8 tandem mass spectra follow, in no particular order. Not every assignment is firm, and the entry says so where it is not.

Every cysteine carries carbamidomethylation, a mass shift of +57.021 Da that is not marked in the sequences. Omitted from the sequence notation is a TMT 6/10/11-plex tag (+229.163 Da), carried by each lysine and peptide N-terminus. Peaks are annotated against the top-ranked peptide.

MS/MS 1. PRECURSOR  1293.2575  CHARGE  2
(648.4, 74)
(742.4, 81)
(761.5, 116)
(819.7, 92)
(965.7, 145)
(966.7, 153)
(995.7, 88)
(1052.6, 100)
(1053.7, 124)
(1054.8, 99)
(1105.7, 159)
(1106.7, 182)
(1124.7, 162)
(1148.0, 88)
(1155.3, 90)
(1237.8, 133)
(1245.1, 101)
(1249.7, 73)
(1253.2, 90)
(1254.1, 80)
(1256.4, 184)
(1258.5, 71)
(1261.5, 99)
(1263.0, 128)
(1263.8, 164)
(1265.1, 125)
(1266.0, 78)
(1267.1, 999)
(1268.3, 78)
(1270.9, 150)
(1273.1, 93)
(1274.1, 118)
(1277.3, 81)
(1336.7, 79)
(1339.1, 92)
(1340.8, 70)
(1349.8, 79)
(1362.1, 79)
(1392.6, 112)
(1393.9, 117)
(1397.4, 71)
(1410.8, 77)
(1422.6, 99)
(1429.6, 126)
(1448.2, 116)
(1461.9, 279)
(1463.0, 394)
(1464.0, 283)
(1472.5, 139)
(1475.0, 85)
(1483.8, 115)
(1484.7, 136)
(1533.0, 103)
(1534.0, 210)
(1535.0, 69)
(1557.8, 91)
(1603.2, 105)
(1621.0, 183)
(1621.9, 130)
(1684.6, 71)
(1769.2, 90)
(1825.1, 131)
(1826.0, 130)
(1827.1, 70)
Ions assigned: y14 at 1461.9; y12 at 1263.8; b9-H2O at 1105.7; b7 at 965.7; y10 at 1053.7; b5 at 761.5; y15 at 1533.0; b8 at 1052.6; y10 M+1 at 1054.8; b4 at 648.4
Top hit: ALSFLGFSAPTPIQALTLAPAIR as its M+1 isotope (probable, 90%)
Intensity explained: 16%; Species: Homo sapiens; Neutral mass: 2584.500 Da (M+1 peak); Stretches of unproven order: A1-F4, G6-F7, P10-T11, P12-I13, Q14-R23

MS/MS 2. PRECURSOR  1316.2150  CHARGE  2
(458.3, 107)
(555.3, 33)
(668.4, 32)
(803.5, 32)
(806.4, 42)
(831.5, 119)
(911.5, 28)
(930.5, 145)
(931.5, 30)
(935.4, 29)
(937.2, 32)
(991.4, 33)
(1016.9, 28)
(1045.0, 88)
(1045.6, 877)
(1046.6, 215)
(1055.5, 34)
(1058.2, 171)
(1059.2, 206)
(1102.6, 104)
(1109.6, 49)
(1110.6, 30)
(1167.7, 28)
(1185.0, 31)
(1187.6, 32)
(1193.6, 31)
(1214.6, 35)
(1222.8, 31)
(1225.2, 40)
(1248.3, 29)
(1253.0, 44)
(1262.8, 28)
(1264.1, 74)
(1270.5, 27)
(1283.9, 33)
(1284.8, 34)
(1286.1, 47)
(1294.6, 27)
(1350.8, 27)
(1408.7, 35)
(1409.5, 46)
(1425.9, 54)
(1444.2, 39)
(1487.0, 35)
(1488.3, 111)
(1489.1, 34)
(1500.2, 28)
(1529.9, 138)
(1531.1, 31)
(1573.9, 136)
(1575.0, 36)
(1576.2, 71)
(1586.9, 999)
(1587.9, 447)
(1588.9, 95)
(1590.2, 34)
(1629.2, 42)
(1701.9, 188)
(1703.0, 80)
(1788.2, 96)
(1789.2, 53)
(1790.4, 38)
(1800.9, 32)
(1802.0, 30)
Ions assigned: y15 at 1586.9; b7 at 1045.6; y15 M+1 at 1587.9; b7 M+1 at 1046.6; y16 at 1701.9; b6 at 930.5; y14 at 1529.9; b5 at 831.5; b2 at 458.3; b8 at 1102.6; y16 M+1 at 1703.0; y10 at 1109.6; y7 at 806.4; b3 at 555.3; y17 at 1800.9; b4 at 668.4; a5 at 803.5; y11 at 1222.8; y14 M+1 at 1531.1; y17 M+1 at 1802.0; y10 M+1 at 1110.6; b6 M+1 at 931.5; y8 at 935.4
Top hit: EVPLYVN(deam)GPPIISSEAVQYAVR (confident, 99%)
Intensity explained: 64%; Species: Homo sapiens; Neutral mass: 2630.415 Da; Stretches of unproven order: E1-V2, P9-I11, A16-R22

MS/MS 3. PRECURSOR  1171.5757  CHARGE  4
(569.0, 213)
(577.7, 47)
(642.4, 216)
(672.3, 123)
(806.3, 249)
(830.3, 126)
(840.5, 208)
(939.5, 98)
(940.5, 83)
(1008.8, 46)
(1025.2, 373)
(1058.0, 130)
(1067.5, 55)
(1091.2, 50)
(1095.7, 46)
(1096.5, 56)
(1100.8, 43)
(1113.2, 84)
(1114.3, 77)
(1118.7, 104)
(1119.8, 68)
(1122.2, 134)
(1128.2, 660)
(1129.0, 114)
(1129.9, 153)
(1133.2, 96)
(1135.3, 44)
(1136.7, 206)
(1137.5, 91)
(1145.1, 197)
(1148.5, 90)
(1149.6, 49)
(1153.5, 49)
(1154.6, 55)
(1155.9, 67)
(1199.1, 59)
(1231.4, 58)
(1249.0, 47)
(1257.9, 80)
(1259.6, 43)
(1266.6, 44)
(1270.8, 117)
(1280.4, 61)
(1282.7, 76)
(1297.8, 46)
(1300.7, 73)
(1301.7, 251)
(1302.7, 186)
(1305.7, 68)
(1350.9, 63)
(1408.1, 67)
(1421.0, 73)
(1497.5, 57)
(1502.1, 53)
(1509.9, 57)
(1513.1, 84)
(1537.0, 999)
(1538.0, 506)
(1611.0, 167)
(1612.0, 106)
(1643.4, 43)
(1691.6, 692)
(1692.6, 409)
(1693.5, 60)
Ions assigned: y23(2+) at 1537.0; y26(2+) at 1691.6; y26(3+) at 1128.2; y23(3+) at 1025.2; b10 at 1301.7; b6 at 840.5; b9-H2O at 1136.7; b10 M+1 at 1302.7; b13 at 1611.0; y24(3+) at 1058.0; b4 at 672.3; b13 M+1 at 1612.0; b7 at 939.5; b9-H2O M+1 at 1137.5; b23(2+) at 1513.1; y20(2+) at 1350.9; b8 at 1067.5; b9 at 1154.6; b18-H2O(2+) at 1091.2
Top hit: TPEDPAVQSFPLVPCDTDQPQDKPPDWFTSYLETFR as its M+1 isotope (probable, 85%)
Intensity explained: 50%; Species: Homo sapiens; Neutral mass: 4682.274 Da (M+1 peak); Stretches of unproven order: T1-D4, P5-A6, P11-L12, P14-D16, T17-K23, P24-R36

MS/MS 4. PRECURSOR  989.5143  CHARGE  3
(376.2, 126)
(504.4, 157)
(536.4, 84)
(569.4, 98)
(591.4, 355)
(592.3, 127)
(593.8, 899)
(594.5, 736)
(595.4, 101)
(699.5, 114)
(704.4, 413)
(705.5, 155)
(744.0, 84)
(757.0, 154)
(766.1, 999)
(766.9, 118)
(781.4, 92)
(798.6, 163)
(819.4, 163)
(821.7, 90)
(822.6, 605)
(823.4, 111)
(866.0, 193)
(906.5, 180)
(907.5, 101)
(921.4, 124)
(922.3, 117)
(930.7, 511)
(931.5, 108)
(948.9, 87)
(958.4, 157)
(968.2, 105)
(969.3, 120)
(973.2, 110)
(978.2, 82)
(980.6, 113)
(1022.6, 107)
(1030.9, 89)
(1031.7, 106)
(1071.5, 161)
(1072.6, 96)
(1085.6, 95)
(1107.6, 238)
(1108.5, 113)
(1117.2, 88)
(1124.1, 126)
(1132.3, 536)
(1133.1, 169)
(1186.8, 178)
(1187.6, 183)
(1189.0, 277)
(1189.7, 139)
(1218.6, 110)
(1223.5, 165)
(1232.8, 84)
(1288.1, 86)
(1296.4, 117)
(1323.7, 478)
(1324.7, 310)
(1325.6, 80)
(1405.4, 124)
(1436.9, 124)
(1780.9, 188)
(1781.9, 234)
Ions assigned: b11(2+) at 766.1; b8(2+) at 593.8; b12(2+) at 822.6; b18(2+) at 1132.3; b14(2+) at 930.7; y10 at 1323.7; y4 at 704.4; y3 at 591.4; y10 M+1 at 1324.7; b19(2+) at 1189.0; y8 at 1107.6; y14 M+1 at 1781.9; b13(2+) at 866.0; y14 at 1780.9; y6 at 906.5; b8 at 1186.8; y5 at 819.4; b5 at 798.6; b7 at 1071.5; b6 at 958.4; y2 at 504.4; y4 M+1 at 705.5; b11-H2O(2+) at 757.0; y3 M+1 at 592.3; y1 at 376.2; y11 at 1436.9; b21(2+) at 1296.4; b4 at 699.5; y8 M+1 at 1108.5; y9-H2O at 1218.6; y6 M+1 at 907.5; b3-NH3 at 569.4; b7 M+1 at 1072.6; b5-NH3 at 781.4; b16(2+) at 1030.9; y15(2+) at 948.9; b7(2+) at 536.4
Top hit: RAELVCLN(deam)NTEISENSSDLSQK (probable, 90%); else RAELVCLNN(deam)TEISENSSDLSQK (unlikely, 5%)
Intensity explained: 71%; Species: Homo sapiens; Neutral mass: 2965.521 Da; Stretches of unproven order: R1-L4, N9-E11, N15-S16

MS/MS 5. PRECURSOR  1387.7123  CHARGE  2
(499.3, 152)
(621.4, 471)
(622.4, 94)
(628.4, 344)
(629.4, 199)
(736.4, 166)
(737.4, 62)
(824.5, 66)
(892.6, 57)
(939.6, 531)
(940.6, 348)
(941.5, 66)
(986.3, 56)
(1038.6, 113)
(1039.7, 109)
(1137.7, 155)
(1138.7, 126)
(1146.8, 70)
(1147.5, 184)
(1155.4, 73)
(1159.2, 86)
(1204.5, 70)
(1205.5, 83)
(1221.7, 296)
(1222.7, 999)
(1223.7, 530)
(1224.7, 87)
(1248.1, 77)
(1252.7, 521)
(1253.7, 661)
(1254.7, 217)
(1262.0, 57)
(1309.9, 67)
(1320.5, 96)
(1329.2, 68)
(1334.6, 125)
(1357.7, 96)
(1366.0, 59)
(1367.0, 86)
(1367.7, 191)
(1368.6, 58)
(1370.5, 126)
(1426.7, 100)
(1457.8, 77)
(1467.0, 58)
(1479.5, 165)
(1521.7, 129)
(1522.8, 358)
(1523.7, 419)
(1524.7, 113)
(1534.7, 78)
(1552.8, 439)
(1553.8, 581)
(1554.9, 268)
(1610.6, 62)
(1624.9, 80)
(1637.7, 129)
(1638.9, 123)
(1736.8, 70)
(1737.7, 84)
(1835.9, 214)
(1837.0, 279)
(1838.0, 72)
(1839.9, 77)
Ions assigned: y11 at 1222.7; b7 at 939.6; y11 M+1 at 1223.7; b10 at 1252.7; y5 at 621.4; b13 at 1552.8; y14 M+1 at 1523.7; y14 at 1522.8; b7 M+1 at 940.6; b4 at 628.4; y17 M+1 at 1837.0; y17 at 1835.9; y6 at 736.4; b9 at 1137.7; b3 at 499.3; y15 at 1637.7; y15 M+1 at 1638.9; b8 at 1038.6; y5 M+1 at 622.4; y16 M+1 at 1737.7; b13-H2O at 1534.7; y11-H2O at 1204.5; y16 at 1736.8; b6 at 824.5; y6 M+1 at 737.4
Top hit: GLVEPVDVVDNADGTQTVN(deam)YVPSR (possible, 55%); else GLVEPVDVVDN(deam)ADGTQTVNYVPSR (unlikely, 20%); else GLVEPVDVVDNADGTQ(deam)TVNYVPSR (unlikely, 5%)
Species: Homo sapiens; Neutral mass: 2773.410 Da

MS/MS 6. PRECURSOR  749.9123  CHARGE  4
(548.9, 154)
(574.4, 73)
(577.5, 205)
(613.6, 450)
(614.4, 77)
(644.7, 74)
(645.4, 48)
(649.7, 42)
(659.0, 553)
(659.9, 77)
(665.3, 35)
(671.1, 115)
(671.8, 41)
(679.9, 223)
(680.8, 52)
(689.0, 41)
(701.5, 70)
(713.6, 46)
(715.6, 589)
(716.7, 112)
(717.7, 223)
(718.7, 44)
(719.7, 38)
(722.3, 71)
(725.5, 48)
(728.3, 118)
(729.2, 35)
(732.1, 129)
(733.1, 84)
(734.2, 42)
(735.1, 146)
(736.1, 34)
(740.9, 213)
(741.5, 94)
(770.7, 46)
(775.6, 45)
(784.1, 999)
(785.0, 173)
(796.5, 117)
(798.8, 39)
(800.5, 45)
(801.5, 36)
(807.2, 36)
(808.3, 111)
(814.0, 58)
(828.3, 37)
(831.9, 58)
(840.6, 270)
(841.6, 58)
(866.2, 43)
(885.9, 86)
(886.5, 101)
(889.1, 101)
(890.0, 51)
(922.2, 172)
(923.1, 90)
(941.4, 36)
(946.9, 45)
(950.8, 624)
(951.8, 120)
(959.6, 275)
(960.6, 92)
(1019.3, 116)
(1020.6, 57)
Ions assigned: y12(2+) at 784.1; y15(2+) at 950.8; b11(2+) at 715.6; b10(2+) at 659.0; y9(2+) at 613.6; b7 at 959.6; y13(2+) or b21(3+) at 840.6; y16(3+) at 679.9; b9(2+) at 577.5; y14(2+) at 922.2; b8(2+) at 548.9; b6 at 796.5; y16(2+) at 1019.3; y10(2+) at 671.1; b20(3+) at 808.3; b7 M+1 at 960.6; b14(2+) at 885.9; y3 at 574.4; y5 at 800.5
Top hit: TPPASLYHGYLPEN(deam)GVLRPEPTK as its M+1 isotope (probable, 90%)
Intensity explained: 62%; Species: Homo sapiens; Neutral mass: 2995.620 Da (M+1 peak); Stretches of unproven order: T1-L6, P12-E13, G15-R18, P19-E20, P21-K23

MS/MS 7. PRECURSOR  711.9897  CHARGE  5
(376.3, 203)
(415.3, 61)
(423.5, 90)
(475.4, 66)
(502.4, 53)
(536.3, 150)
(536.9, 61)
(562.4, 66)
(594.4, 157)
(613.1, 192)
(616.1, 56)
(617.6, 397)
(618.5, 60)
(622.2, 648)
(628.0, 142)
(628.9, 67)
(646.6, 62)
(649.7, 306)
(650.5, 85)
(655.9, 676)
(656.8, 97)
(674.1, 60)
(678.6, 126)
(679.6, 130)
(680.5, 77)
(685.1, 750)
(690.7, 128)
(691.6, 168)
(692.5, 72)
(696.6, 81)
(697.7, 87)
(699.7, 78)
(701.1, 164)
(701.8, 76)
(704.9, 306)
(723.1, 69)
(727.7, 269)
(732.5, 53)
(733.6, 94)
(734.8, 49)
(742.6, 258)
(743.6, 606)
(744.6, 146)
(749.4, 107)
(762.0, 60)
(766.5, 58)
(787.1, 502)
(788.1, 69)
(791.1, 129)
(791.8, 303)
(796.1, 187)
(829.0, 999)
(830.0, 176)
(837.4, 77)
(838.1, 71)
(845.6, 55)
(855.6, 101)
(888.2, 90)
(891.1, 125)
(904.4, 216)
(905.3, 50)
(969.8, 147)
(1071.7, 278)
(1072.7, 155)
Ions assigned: b21(3+) at 829.0; y10(2+) at 743.6; y11(2+) at 787.1; y4 at 649.7; y8 at 1071.7; b13(2+) at 742.6; b23(3+) at 904.4; y1 at 376.3; y8 M+1 at 1072.7; y8(2+) at 536.3; b25(3+) at 969.8; b14(2+) at 791.1; b16(2+) at 891.1; b15(2+) at 855.6; y6(2+) at 423.5; y13(2+) at 888.2; y4 M+1 at 650.5; y3 at 562.4; y2 at 475.4; y6 at 845.6
Top hit: ETLEAHGASISGTPEATTSGKPEPVSSVK as its M+1 isotope (confident, 99%)
Intensity explained: 40%; Species: Homo sapiens; Neutral mass: 3554.912 Da (M+1 peak); Stretches of unproven order: E1-T13, G20-K21, P22-E23, P24-V25

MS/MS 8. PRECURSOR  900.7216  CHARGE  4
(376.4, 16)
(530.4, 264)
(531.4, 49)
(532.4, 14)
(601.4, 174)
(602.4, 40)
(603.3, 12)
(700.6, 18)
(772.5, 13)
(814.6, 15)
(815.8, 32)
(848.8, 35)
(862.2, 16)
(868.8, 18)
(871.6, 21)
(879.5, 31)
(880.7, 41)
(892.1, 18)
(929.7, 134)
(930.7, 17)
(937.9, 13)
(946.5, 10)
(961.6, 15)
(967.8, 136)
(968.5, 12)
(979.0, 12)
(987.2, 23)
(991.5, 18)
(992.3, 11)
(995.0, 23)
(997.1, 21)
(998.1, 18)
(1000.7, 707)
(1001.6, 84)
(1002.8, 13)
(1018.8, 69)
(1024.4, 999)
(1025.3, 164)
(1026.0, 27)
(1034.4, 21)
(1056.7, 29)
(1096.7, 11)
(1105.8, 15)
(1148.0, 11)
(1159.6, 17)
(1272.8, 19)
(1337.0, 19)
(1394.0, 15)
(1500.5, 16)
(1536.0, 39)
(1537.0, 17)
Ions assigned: b24(3+) at 1024.4; b23(3+) at 1000.7; y3 at 530.4; y4 at 601.4; b22(3+) at 967.8; b21(3+) at 929.7; y3 M+1 at 531.4; y4 M+1 at 602.4; b24(2+) at 1536.0; b18(3+) at 815.8; y8 at 1056.7; b13(2+) at 987.2; y15(2+) at 871.6
Top hit: N(deam)HKEEM(ox)SQLTGQNSGDVNVEINVAPGK (unlikely, 30%); else NHKEEM(ox)SQLTGQN(deam)SGDVNVEINVAPGK (unlikely, 20%); else NHKEEM(ox)SQLTGQ(deam)NSGDVNVEINVAPGK (unlikely, 15%); else NHKEEM(ox)SQ(deam)LTGQNSGDVNVEINVAPGK (unlikely, 10%)
Neutral mass: 3598.857 Da

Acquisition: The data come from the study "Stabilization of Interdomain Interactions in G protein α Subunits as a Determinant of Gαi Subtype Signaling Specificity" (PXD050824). Species of origin: Homo sapiens. The digesting enzyme was trypsin. Data were collected with CID fragmentation on Orbitrap Fusion. Low-resolution MS/MS; allow 0.5 m/z on fragment masses.